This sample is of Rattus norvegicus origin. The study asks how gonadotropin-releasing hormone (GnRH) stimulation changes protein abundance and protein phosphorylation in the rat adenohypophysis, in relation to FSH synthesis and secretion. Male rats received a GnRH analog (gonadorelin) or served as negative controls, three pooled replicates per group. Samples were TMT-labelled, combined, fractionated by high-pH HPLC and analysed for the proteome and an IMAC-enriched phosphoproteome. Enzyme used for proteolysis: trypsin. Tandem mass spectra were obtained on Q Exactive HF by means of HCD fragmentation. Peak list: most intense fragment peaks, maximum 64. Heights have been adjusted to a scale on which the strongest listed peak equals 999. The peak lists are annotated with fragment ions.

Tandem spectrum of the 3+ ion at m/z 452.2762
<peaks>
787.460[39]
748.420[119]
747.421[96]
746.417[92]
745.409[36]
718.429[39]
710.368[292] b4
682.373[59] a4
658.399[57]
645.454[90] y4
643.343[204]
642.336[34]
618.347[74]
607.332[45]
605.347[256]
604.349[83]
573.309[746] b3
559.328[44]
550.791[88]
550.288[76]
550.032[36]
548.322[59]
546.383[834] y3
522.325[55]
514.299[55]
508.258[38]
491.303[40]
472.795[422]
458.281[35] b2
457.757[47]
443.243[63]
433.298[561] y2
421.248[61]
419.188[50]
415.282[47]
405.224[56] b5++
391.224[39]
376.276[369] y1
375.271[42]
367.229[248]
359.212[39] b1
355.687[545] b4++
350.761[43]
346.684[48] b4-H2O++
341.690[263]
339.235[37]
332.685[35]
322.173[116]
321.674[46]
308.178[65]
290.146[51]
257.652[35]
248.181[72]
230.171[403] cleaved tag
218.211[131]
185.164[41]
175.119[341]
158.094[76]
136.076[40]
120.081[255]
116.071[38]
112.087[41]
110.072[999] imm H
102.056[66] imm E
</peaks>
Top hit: (tmt)-EVDHVLGK(tmt) (confidence 99%)
Modifications: a TMT 6/10/11-plex tag on the N-terminus and a TMT 6/10/11-plex tag on K8; Molecular formula: C55[13C]8H105N13[15N]2O17; Calculated monoisotopic mass: 1353.8022 Da; Mass error: +3.4 ppm; Matched intensity: 54%; Cleavages seen: 7 of 7; Protein match: Cytochrome P450 20A1 (Cyp20a1, Q6P7D4); Protein positions: 305-312; Neutral mass: 1353.807 Da